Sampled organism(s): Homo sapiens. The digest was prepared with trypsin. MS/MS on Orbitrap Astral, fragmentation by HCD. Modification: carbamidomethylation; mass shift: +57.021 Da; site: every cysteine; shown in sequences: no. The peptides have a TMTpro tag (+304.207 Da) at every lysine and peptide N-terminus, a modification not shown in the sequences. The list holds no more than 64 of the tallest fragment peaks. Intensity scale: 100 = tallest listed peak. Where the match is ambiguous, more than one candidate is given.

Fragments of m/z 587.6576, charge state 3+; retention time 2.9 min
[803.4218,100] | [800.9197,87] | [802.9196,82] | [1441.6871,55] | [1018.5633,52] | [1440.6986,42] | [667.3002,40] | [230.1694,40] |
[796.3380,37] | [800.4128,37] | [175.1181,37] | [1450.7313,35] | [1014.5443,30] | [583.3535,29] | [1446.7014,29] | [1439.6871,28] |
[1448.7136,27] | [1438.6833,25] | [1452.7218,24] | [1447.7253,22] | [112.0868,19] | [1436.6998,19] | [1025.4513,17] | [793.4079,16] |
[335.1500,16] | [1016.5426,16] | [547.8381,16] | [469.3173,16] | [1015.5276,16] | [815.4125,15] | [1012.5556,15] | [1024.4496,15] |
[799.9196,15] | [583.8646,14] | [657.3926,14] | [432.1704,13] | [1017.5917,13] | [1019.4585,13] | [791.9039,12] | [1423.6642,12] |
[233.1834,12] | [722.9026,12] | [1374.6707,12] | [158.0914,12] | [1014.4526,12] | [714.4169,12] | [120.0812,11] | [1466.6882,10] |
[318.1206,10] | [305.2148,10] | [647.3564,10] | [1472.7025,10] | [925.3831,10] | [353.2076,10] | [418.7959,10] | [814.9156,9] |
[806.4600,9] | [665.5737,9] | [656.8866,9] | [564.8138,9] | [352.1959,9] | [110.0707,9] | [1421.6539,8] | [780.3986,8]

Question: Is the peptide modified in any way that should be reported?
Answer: Nope.

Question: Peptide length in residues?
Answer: Residue count: 9.

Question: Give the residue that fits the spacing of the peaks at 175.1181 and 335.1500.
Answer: The gap is 160.0319, which matches cysteine (C) with carbamidomethylation, residue mass 160.0306.

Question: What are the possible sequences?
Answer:
1. KVEEAFNCR (secure, 99%)

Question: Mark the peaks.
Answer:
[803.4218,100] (?) | [800.9197,87] (?) | [802.9196,82] (?) | [1441.6871,55] (?) | [1018.5633,52] (?) | [1440.6986,42] (?) | [667.3002,40] (y5) | [230.1694,40] (?) |
[796.3380,37] (y6) | [800.4128,37] (?) | [175.1181,37] (y1) | [1450.7313,35] (?) | [1014.5443,30] (?) | [583.3535,29] (b5^2) | [1446.7014,29] (?) | [1439.6871,28] (?) |
[1448.7136,27] (?) | [1438.6833,25] (?) | [1452.7218,24] (?) | [1447.7253,22] (?) | [112.0868,19] (imm. R-NH3) | [1436.6998,19] (?) | [1025.4513,17] (y8 iso1) | [793.4079,16] (?) |
[335.1500,16] (y2) | [1016.5426,16] (?) | [547.8381,16] (b4^2) | [469.3173,16] (?) | [1015.5276,16] (?) | [815.4125,15] (?) | [1012.5556,15] (?) | [1024.4496,15] (y8) |
[799.9196,15] (?) | [583.8646,14] (?) | [657.3926,14] (b6^2 iso1) | [432.1704,13] (y3-NH3) | [1017.5917,13] (?) | [1019.4585,13] (?) | [791.9039,12] (?) | [1423.6642,12] (?) |
[233.1834,12] (?) | [722.9026,12] (?) | [1374.6707,12] (?) | [158.0914,12] (y1-NH3) | [1014.4526,12] (?) | [714.4169,12] (?) | [120.0812,11] (imm. F) | [1466.6882,10] (?) |
[318.1206,10] (y2-NH3) | [305.2148,10] (whole tag) | [647.3564,10] (?) | [1472.7025,10] (?) | [925.3831,10] (y7) | [353.2076,10] (?) | [418.7959,10] (b2^2) | [814.9156,9] (?) |
[806.4600,9] (?) | [665.5737,9] (?) | [656.8866,9] (b6^2) | [564.8138,9] (?) | [352.1959,9] (?) | [110.0707,9] (?) | [1421.6539,8] (?) | [780.3986,8] (?)

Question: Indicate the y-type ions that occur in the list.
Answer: y1, y2, y5, y6, y7 and y8.

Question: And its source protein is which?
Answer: Thimet oligopeptidase (THOP1, P52888), residues 239 to 247.